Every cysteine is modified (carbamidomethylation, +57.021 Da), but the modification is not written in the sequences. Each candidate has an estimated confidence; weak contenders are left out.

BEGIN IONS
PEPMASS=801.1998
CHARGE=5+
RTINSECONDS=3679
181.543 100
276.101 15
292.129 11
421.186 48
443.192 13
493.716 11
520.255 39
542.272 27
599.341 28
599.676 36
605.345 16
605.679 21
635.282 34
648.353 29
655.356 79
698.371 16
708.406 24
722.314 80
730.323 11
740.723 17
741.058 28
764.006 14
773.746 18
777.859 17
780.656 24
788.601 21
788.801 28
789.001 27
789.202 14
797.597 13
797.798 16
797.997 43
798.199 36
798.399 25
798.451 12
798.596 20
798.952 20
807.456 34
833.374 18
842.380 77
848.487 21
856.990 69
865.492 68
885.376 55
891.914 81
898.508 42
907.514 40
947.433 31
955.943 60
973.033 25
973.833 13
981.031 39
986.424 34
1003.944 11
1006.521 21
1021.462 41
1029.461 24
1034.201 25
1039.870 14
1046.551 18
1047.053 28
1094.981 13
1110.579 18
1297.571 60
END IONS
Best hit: YQIHIPLPPKIDPTVTM[Oxidation]MQVEEKPDVTYSDVGGCK
Match probability: 65%
Close rivals: YQIHIPLPPKIDPTVTMM[Oxidation]QVEEKPDVTYSDVGGCK (prob. 35%)
Localization is not certain.
Protein: 26S proteasome regulatory subunit 7 (PSMC2, P35998); Protein's organism: Homo sapiens; Observed mass: 4000.963 Da
Ion assignments for the first candidate: 421.186 is y(4), 520.255 is y(5), 635.282 is y(6), 722.314 is y(7), 885.376 is y(8), 443.192 is y(8)++, 986.424 is y(9), 493.716 is y(9)++, 1297.571 is y(12), 777.859 is y(14)++, 842.380 is y(15)++, 891.914 is y(16)++, 955.943 is y(17)++, 1021.462 is y(18)++, 1094.981 is y(19)++, 730.323 is y(19)+++, 764.006 is y(20)+++, 292.129 is b(2), 542.272 is b(4), 655.356 is b(5), 865.492 is b(7), 708.406 is b(12)++, 807.456 is b(14)++, 856.990 is b(15)++, 907.514 is b(16)++, 605.345 is b(16)+++, 981.031 is b(17)++, 1046.551 is b(18)++, 1110.579 is b(19)++, 740.723 is b(19)+++, 773.746 is b(20)+++, 1039.870 is b(27)+++, 833.374 is y(15)-H2O++, 947.433 is y(17)-NH3++, 798.451 is b(14)-H2O++, 898.508 is b(16)-H2O++, 797.597 is precursor-H2O^5, 797.798 is precursor-NH3^5, 605.679 is b(16)+++ isotope, 741.058 is b(19)+++ isotope, 797.997 is precursor-NH3^5 isotope, 798.199 is precursor-NH3^5 2nd isotope, 798.399 is precursor-NH3^5 3rd isotope, 798.952 is b(14)-H2O++ isotope, 1047.053 is b(18)++ isotope

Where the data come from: The sample originates from Homo sapiens. Sample details: strain: HCT116; material: cells; genotype: RPN11 biotin-TEV tagged knock-in; treatment: in situ SDA UV crosslinking. Digestion of the proteins employed trypsin. The measurements were made on Orbitrap Eclipse.